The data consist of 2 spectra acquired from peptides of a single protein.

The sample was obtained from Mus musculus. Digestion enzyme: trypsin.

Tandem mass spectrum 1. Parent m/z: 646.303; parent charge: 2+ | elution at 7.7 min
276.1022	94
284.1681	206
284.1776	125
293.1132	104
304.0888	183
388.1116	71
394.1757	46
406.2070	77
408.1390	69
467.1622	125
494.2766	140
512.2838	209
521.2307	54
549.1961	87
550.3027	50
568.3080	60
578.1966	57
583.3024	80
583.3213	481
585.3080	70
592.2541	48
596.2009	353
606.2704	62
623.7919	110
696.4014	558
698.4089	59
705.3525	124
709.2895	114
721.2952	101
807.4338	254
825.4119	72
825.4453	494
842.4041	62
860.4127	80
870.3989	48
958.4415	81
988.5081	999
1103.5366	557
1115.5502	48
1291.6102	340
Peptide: [Carbamidomethyl]-MDYELAEVHK
Chance of being right: 85%
Lower-ranked matches: something else (15%)
Matched peaks:
276.1022: a2
284.1681: y2
293.1132: int(YE)
408.1390: int(DYE)
467.1622: b3
494.2766: y4-H2O
512.2838: y4
578.1966: b4-H2O
583.3213: y5
596.2009: b4
696.4014: y6
709.2895: b5
807.4338: y7-H2O
825.4453: y7
988.5081: y8
1103.5366: y9

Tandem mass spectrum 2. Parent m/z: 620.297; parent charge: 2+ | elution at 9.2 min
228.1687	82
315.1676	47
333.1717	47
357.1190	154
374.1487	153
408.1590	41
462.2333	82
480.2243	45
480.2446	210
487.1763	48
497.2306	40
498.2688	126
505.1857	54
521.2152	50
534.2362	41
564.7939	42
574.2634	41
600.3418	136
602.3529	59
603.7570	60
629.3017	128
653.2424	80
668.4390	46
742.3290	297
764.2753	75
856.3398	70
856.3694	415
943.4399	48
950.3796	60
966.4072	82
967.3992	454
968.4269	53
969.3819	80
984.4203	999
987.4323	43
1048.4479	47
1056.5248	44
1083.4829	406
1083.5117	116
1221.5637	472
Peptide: [Carbamidomethyl]-VVQNMMFEGK
Chance of being right: 90%
Matched peaks:
228.1687: a2
315.1676: y3-H2O
333.1717: y3
374.1487: int(QNM)
408.1590: int(MFE)
462.2333: y4-H2O
480.2446: y4
498.2688: b4
505.1857: int(QNMM)
629.3017: b5
742.3290: y6
856.3694: y7
966.4072: y8-H2O
967.3992: y8-NH3
984.4203: y8
1083.4829: y9

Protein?
Cilia- and flagella-associated protein 91 (Cfap91, Q8BRC6).

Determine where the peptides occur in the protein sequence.
MDYELAEVHK (438-447), VVQNMMFEGK (506-515).

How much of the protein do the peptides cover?
They cover 20 of 783 residues (3%).